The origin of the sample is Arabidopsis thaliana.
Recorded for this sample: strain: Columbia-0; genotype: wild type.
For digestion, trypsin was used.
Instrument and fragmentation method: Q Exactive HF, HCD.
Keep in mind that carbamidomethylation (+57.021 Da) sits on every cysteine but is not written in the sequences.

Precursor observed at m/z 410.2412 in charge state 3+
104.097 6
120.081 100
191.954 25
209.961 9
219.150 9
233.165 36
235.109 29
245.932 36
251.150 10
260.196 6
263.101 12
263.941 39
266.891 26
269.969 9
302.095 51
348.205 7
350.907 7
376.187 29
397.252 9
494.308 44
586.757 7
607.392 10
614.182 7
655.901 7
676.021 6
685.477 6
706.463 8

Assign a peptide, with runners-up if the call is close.
FLDFVLPHIK
Reliability: 99%
Other candidates: none close

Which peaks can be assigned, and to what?
- 120.08: immonium F
- 494.31: y4
- 233.17: a2
- 235.11: int DF-CO
- 376.19: b3
- 263.10: int DF
- 607.39: y5
- 251.15: int HI
- 397.25: y3
- 706.46: y6
- 348.21: int LPH
- 260.20: y2

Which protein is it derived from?
2-alkenal reductase [NAD(P)(+)] (F2K13_150, Q9LFK2), residues 309 to 318; the same sequence is also encoded elsewhere (other genes: 1).

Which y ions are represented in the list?
y2, y3, y4, y5 and y6.

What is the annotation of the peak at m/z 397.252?
The ion y3 gives the peak at m/z 397.252; it corresponds to the last 3 residues (HIK), charge 1+.